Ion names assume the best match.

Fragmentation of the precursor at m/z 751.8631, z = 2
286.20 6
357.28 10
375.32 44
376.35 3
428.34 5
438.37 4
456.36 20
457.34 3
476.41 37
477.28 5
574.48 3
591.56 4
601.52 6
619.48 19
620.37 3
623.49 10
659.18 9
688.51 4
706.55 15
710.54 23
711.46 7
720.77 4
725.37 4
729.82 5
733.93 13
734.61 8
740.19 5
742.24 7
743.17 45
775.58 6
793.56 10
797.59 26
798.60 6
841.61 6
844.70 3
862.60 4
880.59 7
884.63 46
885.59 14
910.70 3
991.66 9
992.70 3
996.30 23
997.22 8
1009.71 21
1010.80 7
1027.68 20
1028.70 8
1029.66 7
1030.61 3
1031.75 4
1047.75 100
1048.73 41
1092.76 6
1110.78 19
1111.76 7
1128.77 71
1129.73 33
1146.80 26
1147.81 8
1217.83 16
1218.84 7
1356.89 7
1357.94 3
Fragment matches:
m/z 375.32: y3
m/z 476.41: y4
m/z 623.49: y5
m/z 710.54: y6
m/z 797.59: y7
m/z 884.63: y8
m/z 1047.75: y9
m/z 1146.80: y10
m/z 1217.83: y11
m/z 659.18: y12++
m/z 286.20: b3
m/z 357.28: b4
m/z 456.36: b5
m/z 619.48: b6
m/z 706.55: b7
m/z 793.56: b8
m/z 880.59: b9
m/z 1027.68: b10
m/z 1128.77: b11
m/z 1356.89: b13
m/z 438.37: b5-H2O
m/z 601.52: b6-H2O
m/z 688.51: b7-H2O
m/z 775.58: b8-H2O
m/z 862.60: b9-H2O
m/z 1009.71: b10-H2O
m/z 1110.78: b11-H2O
m/z 428.34: a5
m/z 591.56: a6
m/z 743.17: parent-H2O++
m/z 376.35: y3 13C
m/z 457.34: b5 13C
m/z 477.28: y4 13C
m/z 620.37: b6 13C
m/z 711.46: y6 13C
m/z 798.60: y7 13C
m/z 885.59: y8 13C
m/z 1010.80: b10-H2O 13C
m/z 1028.70: b10 13C
m/z 1048.73: y9 13C
m/z 1111.76: b11-H2O 13C
m/z 1129.73: b11 13C
m/z 1147.81: y10 13C
m/z 1218.84: y11 13C
m/z 1357.94: b13 13C
Putative peptide: GEVAVYSSSFTPMK, probability 99%
Mods: none
Elemental formula: C67H103N15O22S
Precursor error: -0.4 ppm
Explained intensity: 86%
Cleavages seen: 11 of 13
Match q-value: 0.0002
Measured neutral mass: 1501.712 Da

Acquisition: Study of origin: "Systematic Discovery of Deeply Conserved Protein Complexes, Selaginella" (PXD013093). Biological source: Selaginella moellendorffii. Experimental condition: run type: fraction series; material: green tissue; extract: native protein extract, size exclusion chromatography; fraction: SEC fraction 23. Proteins were cut into peptides with trypsin. Acquired on Orbitrap Fusion Lumos. Fragment masses are of low resolution, good to about 0.5 m/z.